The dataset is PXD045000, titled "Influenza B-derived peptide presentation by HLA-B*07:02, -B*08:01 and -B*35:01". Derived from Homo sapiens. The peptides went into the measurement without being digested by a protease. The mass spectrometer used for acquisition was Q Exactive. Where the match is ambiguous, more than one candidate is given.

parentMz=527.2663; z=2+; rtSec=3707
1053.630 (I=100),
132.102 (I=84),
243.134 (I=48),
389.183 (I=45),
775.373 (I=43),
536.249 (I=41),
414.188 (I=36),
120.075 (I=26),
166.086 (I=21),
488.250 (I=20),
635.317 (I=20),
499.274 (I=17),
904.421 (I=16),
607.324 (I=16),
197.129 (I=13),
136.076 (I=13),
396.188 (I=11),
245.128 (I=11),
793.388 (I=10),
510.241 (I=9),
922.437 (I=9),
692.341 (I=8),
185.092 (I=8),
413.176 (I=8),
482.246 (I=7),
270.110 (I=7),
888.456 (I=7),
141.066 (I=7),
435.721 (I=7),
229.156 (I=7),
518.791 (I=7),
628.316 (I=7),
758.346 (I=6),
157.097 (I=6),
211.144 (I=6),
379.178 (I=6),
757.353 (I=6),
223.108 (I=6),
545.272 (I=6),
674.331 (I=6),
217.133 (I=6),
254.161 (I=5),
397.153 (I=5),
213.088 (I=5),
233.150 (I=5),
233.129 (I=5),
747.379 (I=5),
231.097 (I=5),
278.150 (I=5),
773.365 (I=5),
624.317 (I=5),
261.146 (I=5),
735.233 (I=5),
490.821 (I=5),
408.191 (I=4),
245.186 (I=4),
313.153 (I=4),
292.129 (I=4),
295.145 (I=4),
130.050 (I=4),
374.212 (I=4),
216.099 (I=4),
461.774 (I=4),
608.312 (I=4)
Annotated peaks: 132.102 y1, 261.146 y2, 245.128 b2, 408.191 b3, 536.249 b4, 635.317 b5, 692.341 b6, 793.388 b7, 922.437 b8, 243.134 y2-18, 674.331 b6-18, 775.373 b7-18, 904.421 b8-18, 217.133 a2, 607.324 a5, 389.183 internal PYQ, 488.250 internal PYQV, 545.272 internal PYQVG, 136.076 imm. Y
Best hit: FPYQVGTEL - 99%
Share of listed intensity explained: 48%
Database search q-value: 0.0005
Species: Homo sapiens
Order not fixed by the main ion series: F1-P2